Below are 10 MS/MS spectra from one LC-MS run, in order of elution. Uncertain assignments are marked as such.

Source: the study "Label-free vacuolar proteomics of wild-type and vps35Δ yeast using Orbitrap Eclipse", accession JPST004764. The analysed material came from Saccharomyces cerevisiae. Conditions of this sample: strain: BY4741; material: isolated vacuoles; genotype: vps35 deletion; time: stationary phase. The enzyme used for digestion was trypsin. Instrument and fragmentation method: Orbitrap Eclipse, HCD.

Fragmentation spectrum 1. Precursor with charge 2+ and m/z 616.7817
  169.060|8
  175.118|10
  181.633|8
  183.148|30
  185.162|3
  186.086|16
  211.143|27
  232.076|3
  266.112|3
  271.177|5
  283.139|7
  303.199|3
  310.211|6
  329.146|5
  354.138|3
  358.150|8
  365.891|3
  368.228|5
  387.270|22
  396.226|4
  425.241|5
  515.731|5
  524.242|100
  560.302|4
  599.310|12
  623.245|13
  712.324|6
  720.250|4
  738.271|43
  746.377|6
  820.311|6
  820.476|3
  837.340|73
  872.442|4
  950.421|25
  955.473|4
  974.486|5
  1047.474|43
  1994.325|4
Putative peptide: ANPLVDN[Deamidated]C[Carbamidomethyl]NSK
Reliability: uncertain, 60%
Also possible: ANPLVDNC[Carbamidomethyl]N[Deamidated]SK (outside chance, 35%)
Peak identities (best match): b(2)-NH3 (169.060), internal PL-CO (183.148), b(2) (186.086), internal PL (211.143), b(3)-NH3 (266.112), b(3) (283.139), internal PLV (310.211), a(4) (368.228), b(4) (396.226), internal PLVD (425.241), y(9)-NH3²⁺ (515.731), y(9)²⁺ (524.242), y(5) (623.245), y(6)-H2O (720.250), y(6) (738.271), y(7)-NH3 (820.311), y(7) (837.340), y(8) (950.421), y(9) (1047.474)

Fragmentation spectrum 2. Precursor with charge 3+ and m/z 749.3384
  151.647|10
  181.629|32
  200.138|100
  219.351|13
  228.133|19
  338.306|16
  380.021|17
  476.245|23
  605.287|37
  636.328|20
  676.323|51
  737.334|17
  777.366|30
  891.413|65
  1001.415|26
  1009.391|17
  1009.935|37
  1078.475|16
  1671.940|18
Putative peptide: NIEQNHLDNNYNTAETNNK
Reliability: probable, 90%
Also possible: none
PTMs: none
Precursor mass error: -2.8 ppm
Matched intensity: 72%
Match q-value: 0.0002
Specificity: one end was not made by the enzyme
Order taken from the database: N1-I2, E3-N9, N10-Y11, T16-K19
Peak identities: a(2) (200.138), b(2) (228.133), y(4) (476.245), y(5) (605.287), y(6) (676.323), y(7) (777.366), y(8) (891.413), y(17)-NH3²⁺ (1001.415), y(17)²⁺ (1009.935), b(9) (1078.475)

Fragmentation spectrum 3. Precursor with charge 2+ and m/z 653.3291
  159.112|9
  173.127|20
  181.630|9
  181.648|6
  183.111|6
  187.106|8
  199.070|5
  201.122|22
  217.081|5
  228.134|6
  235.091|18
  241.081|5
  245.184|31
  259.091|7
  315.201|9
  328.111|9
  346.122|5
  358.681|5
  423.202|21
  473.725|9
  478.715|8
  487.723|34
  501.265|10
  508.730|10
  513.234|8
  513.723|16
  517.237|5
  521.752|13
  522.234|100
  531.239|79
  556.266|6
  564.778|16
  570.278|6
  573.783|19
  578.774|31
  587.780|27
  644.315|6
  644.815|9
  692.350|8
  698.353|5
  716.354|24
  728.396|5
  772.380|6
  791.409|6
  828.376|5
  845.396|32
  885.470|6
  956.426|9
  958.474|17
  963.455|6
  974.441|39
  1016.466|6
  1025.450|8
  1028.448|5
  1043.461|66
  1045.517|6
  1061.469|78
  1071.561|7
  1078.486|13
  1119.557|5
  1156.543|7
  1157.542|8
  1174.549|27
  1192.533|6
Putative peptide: K[Carboxymethyl]KDASQEESLI
Reliability: favoured, 70%
Also possible: something else (outside chance, 30%)
Peak identities: a(1) (159.112), internal SL-CO (173.127), internal SL-H2O (183.111), internal ES-H2O (199.070), internal SL (201.122), internal ES (217.081), internal EE-H2O (241.081), y(2) (245.184), internal EE (259.091), b(2) (315.201), internal EES-H2O (328.111), internal EES (346.122), b(6)²⁺ (358.681), b(7)²⁺ (423.202), b(8)-H2O²⁺ (478.715), b(8)²⁺ (487.723), b(4) (501.265), b(9)-H2O²⁺ (522.234), b(9)²⁺ (531.239), b(10)-H2O²⁺ (578.774), b(10)²⁺ (587.780), prec-NH3²⁺ (644.815), b(6) (716.354), b(7)-NH3 (828.376), b(7) (845.396), b(8)-H2O (956.426), b(8) (974.441), b(9)-H2O (1043.461), b(9) (1061.469), y(10) (1119.557), b(10)-H2O (1156.543), b(10)-H2O isotope (1157.542), b(10) (1174.549)

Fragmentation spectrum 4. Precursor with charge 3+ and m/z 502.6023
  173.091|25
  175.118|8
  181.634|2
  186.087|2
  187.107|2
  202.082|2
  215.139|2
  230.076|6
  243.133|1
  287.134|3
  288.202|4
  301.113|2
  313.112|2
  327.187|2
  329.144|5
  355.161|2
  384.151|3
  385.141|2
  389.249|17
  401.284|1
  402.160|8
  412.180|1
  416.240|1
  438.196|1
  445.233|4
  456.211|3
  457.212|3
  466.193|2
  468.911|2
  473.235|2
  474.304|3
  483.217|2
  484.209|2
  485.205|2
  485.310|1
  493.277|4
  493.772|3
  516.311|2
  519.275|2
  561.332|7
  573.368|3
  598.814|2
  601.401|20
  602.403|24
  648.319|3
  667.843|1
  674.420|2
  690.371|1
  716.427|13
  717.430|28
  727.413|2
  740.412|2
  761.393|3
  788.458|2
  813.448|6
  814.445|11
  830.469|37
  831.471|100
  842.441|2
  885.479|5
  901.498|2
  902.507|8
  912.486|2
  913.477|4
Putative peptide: VAHDVLESHDLLR via the M+2 peak
Reliability: probable, 85%
Also possible: something else (outside chance, 15%)
PTMs: none
Matched intensity: 6%
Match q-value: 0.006
Order taken from the database: D4-S8
Peak identities: y(1) (175.118), y(2) (288.202), y(5)²⁺ (327.187), y(3) (401.284), y(11)³⁺ (445.233), y(12)³⁺ (468.911), y(4) (516.311), y(10)²⁺ (598.814)

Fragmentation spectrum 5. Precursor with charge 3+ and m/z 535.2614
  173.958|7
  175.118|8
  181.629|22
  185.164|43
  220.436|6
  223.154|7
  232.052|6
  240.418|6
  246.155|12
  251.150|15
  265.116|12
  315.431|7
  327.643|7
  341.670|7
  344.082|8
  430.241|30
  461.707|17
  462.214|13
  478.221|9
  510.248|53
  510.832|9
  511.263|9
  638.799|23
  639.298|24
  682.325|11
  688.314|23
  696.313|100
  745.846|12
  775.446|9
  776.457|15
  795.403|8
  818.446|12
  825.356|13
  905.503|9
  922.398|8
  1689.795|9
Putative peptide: LVDAADPERFDEAR
Reliability: probable, 90%
Also possible: none
PTMs: none
Precursor mass error: -0.9 ppm
Matched intensity: 47%
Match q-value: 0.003
Specificity: one end was not made by the enzyme
Order taken from the database: A4-D6, P7-E12
Peak identities: y(1) (175.118), a(2) (185.164), y(2) (246.155), y(8)²⁺ (510.248), y(11)²⁺ (638.799), y(11)²⁺ isotope (639.298), y(12)²⁺ (696.313), y(13)²⁺ (745.846)

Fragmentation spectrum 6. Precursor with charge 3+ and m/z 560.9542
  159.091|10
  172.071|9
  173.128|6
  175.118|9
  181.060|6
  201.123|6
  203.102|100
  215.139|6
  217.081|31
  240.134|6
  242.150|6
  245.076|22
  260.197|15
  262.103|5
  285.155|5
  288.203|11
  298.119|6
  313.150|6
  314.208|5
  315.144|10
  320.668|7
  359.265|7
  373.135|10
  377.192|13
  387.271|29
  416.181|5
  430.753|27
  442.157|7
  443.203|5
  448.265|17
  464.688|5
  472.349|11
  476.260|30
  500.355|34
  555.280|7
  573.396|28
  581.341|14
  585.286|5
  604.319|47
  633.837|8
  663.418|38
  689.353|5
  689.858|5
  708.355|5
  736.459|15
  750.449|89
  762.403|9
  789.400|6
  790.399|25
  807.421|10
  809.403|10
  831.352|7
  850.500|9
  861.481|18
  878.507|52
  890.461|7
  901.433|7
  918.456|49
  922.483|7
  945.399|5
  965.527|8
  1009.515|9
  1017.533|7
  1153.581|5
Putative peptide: PTKEEMDNYTLVLK
Reliability: probable, 90%
Also possible: none
PTMs: none
Precursor mass error: -1.9 ppm
Matched intensity: 13%
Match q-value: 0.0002
Order taken from the database: P1-E5, L13-K14
Peak identities: y(2) (260.197), y(3) (359.265), b(7)²⁺ (416.181), b(8)-NH3²⁺ (464.688), y(4) (472.349), prec-NH3³⁺ (555.280), y(5) (573.396), b(5) (585.286), y(6) (736.459), b(7) (831.352), y(7) (850.500), b(8) (945.399), y(8) (965.527)

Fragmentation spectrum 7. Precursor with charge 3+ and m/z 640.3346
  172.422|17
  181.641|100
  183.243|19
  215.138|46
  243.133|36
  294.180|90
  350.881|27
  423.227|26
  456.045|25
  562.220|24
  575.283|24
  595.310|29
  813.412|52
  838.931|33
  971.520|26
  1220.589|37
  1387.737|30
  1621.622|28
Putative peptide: LENTLKPYDLHSVDFK
Reliability: probable, 90%
Also possible: none
PTMs: none
Precursor mass error: -0.9 ppm
Matched intensity: 52%
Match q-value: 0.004
Specificity: one end was not made by the enzyme
Order taken from the database: L1-E2, N3-K6, P7-D9, L10-H11, S12-D14, F15-K16
Peak identities: a(2) (215.138), b(2) (243.133), y(2) (294.180), y(7)²⁺ (423.227), y(5) (595.310), b(14)²⁺ (813.412), y(14)²⁺ (838.931), y(10) (1220.589)

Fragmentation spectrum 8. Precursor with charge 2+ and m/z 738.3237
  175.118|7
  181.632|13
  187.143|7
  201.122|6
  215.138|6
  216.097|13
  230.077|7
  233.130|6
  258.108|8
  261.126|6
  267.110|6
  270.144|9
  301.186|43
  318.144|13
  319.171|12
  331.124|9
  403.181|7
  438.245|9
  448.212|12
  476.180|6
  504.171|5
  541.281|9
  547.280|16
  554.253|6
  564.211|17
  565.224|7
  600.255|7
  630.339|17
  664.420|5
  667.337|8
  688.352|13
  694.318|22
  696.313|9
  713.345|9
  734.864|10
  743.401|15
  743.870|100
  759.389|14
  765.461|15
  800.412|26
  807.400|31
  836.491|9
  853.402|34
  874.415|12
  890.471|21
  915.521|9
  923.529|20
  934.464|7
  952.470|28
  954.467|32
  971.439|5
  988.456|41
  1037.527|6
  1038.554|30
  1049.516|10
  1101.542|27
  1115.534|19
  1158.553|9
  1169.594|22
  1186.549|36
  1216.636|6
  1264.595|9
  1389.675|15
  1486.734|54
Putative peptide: DSN[Deamidated]GFFLM[Oxidation]VEGSR
Reliability: probable, 95%
Also possible: none
PTMs: deamidation on N3 and oxidation on M8
Precursor mass error: -4.7 ppm
Matched intensity: 20%
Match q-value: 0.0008
Order taken from the database: D1-N3, G11-S12
Peak identities: y(1) (175.118), y(3) (319.171), y(4) (448.212), b(5)-H2O (504.171), y(5) (547.280), y(6) (694.318), y(7)-CH4SO (743.401), y(7) (807.400), y(8)-CH4SO (890.471), y(8) (954.467), y(9) (1101.542), y(10) (1158.553)

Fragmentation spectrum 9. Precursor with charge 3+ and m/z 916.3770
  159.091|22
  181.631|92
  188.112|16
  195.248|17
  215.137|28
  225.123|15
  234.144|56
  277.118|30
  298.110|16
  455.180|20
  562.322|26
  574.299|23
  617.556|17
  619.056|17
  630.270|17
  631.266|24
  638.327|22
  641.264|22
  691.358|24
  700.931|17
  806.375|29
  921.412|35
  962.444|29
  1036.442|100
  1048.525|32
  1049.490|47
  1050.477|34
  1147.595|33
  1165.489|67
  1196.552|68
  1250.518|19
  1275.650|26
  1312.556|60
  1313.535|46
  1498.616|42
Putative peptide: ELDDWFNNSQGEFEDDDENTISK
Reliability: probable, 90%
Also possible: none
PTMs: none
Precursor mass error: -2.3 ppm
Matched intensity: 48%
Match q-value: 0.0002
Order taken from the database: E1-Q10, G11-E12, N19-I21, S22-K23
Peak identities: imm(W) (159.091), a(2) (215.137), b(2)-H2O (225.123), y(2) (234.144), internal EF (277.118), b(4)-H2O (455.180), y(5) (562.322), b(5)-H2O (641.264), y(6) (691.358), y(7) (806.375), y(8) (921.412), y(9) (1036.442), y(10) (1165.489), y(11) (1312.556), y(13) (1498.616)

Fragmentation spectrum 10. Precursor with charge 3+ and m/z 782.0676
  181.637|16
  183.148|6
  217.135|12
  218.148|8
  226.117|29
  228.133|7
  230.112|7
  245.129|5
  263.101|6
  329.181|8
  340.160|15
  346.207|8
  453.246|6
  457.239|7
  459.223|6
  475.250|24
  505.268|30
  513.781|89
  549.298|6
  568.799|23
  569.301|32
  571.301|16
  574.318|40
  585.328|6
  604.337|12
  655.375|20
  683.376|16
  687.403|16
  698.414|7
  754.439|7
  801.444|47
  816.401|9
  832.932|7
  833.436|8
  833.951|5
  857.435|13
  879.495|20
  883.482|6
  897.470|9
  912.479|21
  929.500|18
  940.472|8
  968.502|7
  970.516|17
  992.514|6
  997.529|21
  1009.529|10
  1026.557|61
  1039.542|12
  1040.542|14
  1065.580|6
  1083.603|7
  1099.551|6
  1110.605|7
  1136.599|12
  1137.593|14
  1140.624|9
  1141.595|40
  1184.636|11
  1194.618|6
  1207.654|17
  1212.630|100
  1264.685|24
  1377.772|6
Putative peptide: LNEFQVITN[Deamidated]FPPEDLPDVVR via the M+1 peak
Reliability: outside chance, 35%
Also possible: LNEFQ[Deamidated]VITNFPPEDLPDVVR via the M+1 peak (outside chance, 10%); something else (uncertain, 55%)
Peak identities (best match): b(2) (228.133), a(3) (329.181), y(10)²⁺ (568.799), y(10)²⁺ isotope (569.301), y(5) (585.328), y(6) (698.414), y(9) (1039.542), y(9) isotope (1040.542), y(10) (1136.599), y(10) isotope (1137.593)